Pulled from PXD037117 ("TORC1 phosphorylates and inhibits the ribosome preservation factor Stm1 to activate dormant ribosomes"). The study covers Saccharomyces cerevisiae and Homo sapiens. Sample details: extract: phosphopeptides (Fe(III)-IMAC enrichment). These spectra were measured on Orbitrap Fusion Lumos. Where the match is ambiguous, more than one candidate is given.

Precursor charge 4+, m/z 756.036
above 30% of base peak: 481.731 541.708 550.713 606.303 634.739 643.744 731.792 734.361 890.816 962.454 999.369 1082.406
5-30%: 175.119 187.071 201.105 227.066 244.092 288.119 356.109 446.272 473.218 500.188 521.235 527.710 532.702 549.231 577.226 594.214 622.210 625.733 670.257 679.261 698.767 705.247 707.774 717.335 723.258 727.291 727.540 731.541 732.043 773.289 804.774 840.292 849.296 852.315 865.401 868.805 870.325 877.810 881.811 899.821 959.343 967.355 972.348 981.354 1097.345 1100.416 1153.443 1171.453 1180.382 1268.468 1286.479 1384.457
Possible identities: unassigned
Observed mass: 3020.115 Da